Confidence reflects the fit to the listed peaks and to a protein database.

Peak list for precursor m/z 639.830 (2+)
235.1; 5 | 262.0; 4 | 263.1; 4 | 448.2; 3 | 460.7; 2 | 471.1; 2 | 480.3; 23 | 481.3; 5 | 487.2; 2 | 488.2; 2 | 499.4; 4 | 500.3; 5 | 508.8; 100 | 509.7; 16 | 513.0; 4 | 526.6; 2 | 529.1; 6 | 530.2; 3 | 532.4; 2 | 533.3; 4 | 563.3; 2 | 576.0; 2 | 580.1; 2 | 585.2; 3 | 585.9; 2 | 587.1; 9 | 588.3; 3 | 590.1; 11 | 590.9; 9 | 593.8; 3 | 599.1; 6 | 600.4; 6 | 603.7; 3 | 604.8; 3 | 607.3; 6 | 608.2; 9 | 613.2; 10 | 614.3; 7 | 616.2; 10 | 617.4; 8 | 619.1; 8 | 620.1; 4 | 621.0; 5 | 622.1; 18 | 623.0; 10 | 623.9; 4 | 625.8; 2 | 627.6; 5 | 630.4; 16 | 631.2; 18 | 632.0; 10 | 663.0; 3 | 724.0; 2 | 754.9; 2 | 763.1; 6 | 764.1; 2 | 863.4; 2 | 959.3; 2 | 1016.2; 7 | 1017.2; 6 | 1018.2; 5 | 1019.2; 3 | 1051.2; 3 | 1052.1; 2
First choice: VYGPVM[+15.9949]SPAVSR (high, 98%)
Elemental formula: C56H91N15O17S
Theoretical neutral mass: 1277.6438 Da
Matched intensity: 44%
Bond coverage: 7 of 11
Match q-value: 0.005
Assignments:
y10++: 508.8
y9++: 480.3
precursor-H2O++: 630.4
y11++: 590.1
y6: 616.2
y10: 1016.2
y7: 763.1
y6-NH3: 599.1
y5: 529.1
b2: 263.1
y2: 262.0
b6: 663.0
y9: 959.3
a5: 488.2
y7 13C: 764.1

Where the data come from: Digestion was done with trypsin. The technique used to fragment the peptides was CID. Fragment m/z values are accurate only to about 0.5.